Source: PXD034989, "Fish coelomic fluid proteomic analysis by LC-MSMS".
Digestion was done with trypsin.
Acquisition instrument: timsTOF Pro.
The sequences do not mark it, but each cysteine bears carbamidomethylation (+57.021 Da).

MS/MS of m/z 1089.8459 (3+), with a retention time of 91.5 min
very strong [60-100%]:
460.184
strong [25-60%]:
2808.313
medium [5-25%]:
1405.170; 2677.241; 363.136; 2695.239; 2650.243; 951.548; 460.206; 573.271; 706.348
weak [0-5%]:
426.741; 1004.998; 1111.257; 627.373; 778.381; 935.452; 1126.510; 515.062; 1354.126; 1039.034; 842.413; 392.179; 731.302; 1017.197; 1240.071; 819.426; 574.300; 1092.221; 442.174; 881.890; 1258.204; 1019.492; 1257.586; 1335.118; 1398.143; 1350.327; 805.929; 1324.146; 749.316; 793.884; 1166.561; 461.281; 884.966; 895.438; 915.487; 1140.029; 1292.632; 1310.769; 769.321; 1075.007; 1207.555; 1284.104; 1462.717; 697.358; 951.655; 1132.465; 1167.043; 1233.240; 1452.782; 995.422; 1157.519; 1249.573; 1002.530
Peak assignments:
* 460.184 = y4
* 2808.313 = b24
* 2677.241 = b23-H2O
* 363.136 = y3
* 2695.239 = b23
* 951.548 = b9
* 573.271 = y5
* 426.741 = b8²⁺
* 778.381 = b13²⁺
* 842.413 = b14²⁺
* 392.179 = internal-EVY
* 442.174 = y4-H2O
* 1257.586 = b22-H2O²⁺
* 1207.555 = b21-NH3²⁺
Candidates, best first:
- DLKPAVVEVYDYYQPSDAFETTYIPPCS (prob. 90%)
Elemental formula: C150H215N31O49S
Precursor error: +4.7 ppm
Bonds covered: 7 of 27
Residues whose order the peaks leave open: D1-E8, Y10-Y13, P15-Y23, P26-S28